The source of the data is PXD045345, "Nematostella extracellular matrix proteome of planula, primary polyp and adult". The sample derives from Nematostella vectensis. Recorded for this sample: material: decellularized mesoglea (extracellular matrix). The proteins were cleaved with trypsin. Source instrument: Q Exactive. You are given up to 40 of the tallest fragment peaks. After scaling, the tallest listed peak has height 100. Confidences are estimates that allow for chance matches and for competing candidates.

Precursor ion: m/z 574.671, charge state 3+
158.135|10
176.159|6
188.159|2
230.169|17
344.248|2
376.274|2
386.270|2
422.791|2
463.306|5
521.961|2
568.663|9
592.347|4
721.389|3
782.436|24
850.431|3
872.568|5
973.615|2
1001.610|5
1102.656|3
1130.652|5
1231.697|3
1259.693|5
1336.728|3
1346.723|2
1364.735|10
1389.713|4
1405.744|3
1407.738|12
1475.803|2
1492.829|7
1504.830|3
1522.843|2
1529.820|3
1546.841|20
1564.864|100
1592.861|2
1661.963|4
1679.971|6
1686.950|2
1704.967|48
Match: (tmt)-RK(tmt)EEEESK(tmt), 99%
Calculated monoisotopic mass: 1720.9928 Da
Explained intensity: 22%
Bonds covered: 6 of 7
From protein: Calreticulin (NEMVEDRAFT_v1g61368, A7RK57)
Species: Nematostella vectensis
Residues the ladder does not order: K2-E3
Labelled peaks:
  376.274 y1
  463.306 y2
  592.347 y3
  721.389 y4
  850.431 y5
  1336.728 y7
  386.270 b1
  872.568 b3
  1001.610 b4
  1130.652 b5
  1259.693 b6
  1346.723 b7
  973.615 a4
  1102.656 a5
  1231.697 a6
  568.663 precursor-H2O(3+)
  230.169 intact tag